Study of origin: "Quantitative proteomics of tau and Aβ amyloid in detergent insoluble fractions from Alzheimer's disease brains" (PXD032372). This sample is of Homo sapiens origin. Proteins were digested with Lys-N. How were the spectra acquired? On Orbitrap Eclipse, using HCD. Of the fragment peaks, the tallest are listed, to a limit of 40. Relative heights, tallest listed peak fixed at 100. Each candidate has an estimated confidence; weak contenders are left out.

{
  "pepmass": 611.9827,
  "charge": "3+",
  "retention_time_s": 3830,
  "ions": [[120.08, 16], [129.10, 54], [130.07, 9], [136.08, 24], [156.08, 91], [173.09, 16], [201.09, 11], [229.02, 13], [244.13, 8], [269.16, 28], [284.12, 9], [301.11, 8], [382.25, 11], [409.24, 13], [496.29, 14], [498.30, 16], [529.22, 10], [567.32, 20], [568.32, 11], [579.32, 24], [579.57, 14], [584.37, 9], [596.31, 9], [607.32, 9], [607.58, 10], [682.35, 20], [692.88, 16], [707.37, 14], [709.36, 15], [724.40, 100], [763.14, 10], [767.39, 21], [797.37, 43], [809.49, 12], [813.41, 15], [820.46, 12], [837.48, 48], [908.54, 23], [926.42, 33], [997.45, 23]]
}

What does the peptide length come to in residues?
Length: 17 residues.

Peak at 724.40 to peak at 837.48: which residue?
Observed difference: 113.08. Matching residue: leucine or isoleucine (L/I). Residue mass: 113.08.

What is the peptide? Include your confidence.
KLAQGPELAEDDANLLH (0.99)

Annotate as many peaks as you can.
156.08 y1 +H, 269.16 y2 +L, 382.25 y3 +L, 496.29 y4 +N, 567.32 y5 +A, 682.35 y6 +D, 797.37 y7 +D, 926.42 y8 +E, 997.45 y9 +A, 498.30 b5, 724.40 b7 +PE, 837.48 b8 +L, 707.37 b7-NH3, 820.46 b8-NH3, 809.49 a8, 173.09 internal AE-CO, 201.09 internal AE, 284.12 internal GPE, 301.11 internal DAN

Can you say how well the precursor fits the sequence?
Theory gives m/z 611.9829; the error is then -0.3 ppm.